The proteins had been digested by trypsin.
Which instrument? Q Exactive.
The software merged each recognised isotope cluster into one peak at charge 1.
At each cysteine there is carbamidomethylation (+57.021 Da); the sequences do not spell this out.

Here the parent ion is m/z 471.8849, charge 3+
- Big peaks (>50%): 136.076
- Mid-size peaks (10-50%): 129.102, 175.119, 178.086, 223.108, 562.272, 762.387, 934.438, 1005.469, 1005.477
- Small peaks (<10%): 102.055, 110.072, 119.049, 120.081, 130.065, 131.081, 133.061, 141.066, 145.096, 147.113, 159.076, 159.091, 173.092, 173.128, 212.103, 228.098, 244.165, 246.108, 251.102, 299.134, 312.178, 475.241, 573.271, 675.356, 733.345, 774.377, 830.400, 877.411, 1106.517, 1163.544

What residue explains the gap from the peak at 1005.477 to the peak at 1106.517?
Taking the difference yields 101.040, in agreement with threonine (T), residue mass 101.048.

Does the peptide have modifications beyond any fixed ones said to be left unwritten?
Modifications to report: none.

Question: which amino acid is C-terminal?
Arginine [R].

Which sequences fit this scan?
YSGTAGDSLSYHR
ID confidence: 0.99

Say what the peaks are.
175.119: y1
312.178: y2
475.241: y3
562.272: y4
675.356: y5
762.387: y6
877.411: y7
934.438: y8
1005.477: y9
1106.517: y10
1163.544: y11
251.102: b2
573.271: y11-18^2+
223.108: a2
131.081: int(GT-28)
141.066: int(GT-18)
145.096: int(TA-28)
159.076: int(GT)
173.092: int(TA)
228.098: int(SGT-18)
246.108: int(SGT)
110.072: imm. H
136.076: imm. Y

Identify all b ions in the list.
b2.

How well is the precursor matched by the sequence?
m/z (calc) = 471.8846; error = +0.6 ppm.